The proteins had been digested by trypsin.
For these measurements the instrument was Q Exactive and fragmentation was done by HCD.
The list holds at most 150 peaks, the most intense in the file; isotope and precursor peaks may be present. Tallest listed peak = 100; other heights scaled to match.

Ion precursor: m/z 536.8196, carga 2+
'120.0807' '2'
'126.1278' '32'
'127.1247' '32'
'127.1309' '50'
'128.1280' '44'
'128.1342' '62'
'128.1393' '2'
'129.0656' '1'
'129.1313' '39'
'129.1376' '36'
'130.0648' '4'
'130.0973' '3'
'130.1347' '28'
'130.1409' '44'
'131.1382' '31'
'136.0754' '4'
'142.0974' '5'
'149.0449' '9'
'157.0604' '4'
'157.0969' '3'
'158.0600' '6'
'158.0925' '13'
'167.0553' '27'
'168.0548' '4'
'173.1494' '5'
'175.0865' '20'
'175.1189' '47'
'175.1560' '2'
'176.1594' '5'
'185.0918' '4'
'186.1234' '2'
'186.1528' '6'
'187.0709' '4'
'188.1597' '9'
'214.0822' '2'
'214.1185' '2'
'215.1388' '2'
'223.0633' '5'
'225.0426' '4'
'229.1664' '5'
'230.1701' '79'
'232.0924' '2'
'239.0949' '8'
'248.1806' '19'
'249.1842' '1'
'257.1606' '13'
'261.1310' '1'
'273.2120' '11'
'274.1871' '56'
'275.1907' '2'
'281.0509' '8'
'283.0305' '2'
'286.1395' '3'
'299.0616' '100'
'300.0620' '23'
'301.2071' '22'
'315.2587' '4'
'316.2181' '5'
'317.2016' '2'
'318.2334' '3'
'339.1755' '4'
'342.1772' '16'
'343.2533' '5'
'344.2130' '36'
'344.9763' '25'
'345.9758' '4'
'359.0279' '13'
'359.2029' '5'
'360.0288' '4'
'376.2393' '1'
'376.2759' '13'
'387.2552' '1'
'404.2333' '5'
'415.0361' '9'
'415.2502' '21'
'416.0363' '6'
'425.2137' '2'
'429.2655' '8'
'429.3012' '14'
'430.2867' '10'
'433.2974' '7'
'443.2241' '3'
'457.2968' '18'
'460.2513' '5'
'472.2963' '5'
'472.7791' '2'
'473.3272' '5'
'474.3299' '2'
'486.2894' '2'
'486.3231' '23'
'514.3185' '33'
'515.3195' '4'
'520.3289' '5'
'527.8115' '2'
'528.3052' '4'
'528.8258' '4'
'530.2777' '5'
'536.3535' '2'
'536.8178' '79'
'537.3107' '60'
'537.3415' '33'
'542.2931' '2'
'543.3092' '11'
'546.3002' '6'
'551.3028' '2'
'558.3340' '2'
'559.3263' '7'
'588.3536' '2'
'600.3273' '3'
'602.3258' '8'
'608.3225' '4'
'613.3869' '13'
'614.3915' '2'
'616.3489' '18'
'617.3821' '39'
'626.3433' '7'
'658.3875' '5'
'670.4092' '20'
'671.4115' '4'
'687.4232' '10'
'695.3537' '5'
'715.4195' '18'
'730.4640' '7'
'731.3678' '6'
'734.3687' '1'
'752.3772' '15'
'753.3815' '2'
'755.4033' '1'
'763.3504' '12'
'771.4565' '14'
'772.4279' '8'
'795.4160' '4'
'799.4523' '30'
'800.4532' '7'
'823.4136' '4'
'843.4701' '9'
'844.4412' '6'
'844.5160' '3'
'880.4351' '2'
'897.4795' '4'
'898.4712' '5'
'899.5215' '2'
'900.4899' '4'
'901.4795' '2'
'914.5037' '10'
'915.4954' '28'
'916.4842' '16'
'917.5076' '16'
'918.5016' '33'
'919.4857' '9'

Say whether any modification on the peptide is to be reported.
The answer is yes: a TMT 6/10/11-plex tag on the N-terminus.

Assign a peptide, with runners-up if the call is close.
  [TMT6plex]-ANVVGEVR - 99%

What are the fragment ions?
126.1278 (reporter ion), 127.1247 (reporter ion), 127.1309 (reporter ion), 128.1280 (reporter ion), 128.1342 (reporter ion), 128.1393 (reporter ion), 129.1313 (reporter ion), 129.1376 (reporter ion), 130.1347 (reporter ion), 130.1409 (reporter ion), 131.1382 (reporter ion), 158.0925 (y(1)-NH3), 175.1189 (y(1)), 230.1701 (whole tag), 257.1606 (y(2)-NH3), 273.2120 (a(1)), 274.1871 (y(2)), 275.1907 (y(2) 13C), 286.1395 (internal VGE), 301.2071 (b(1)), 387.2552 (a(2)), 415.2502 (b(2)), 443.2241 (y(4)-NH3), 460.2513 (y(4)), 486.3231 (a(3)), 514.3185 (b(3)), 515.3195 (b(3) 13C), 527.8115 (precursor-H2O²⁺), 528.3052 (precursor-NH3²⁺), 536.8178 (precursor²⁺), 542.2931 (y(5)-NH3), 613.3869 (b(4)), 614.3915 (b(4) 13C), 658.3875 (y(6)), 670.4092 (b(5)), 671.4115 (b(5) 13C), 755.4033 (y(7)-NH3), 771.4565 (a(6)), 772.4279 (y(7)), 799.4523 (b(6)), 800.4532 (b(6) 13C)